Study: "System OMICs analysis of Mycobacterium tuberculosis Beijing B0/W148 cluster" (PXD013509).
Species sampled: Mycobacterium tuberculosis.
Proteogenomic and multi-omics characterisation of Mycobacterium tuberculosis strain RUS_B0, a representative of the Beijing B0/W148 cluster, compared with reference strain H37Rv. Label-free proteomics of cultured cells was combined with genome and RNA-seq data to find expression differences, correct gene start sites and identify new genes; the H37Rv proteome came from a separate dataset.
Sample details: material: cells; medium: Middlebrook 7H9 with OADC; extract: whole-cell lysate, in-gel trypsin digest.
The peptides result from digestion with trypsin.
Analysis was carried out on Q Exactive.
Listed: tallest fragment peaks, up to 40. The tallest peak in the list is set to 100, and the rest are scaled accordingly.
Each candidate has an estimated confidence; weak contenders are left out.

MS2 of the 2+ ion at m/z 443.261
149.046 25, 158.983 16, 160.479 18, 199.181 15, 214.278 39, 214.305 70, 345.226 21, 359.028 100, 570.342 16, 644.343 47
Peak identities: 345.226 (y3); 644.343 (y6)
Best candidate: IKPSDLGR, probability 0.90
Modified residues: none
Elemental formula: C38H68N12O12
Monoisotopic mass: 884.5080 Da
Explained intensity: 18%
Backbone bonds with an ion: 2 of 7
Source protein: Cytochrome bc1 complex Rieske iron-sulfur subunit (qcrA, P9WH23)
Species: Mycobacterium tuberculosis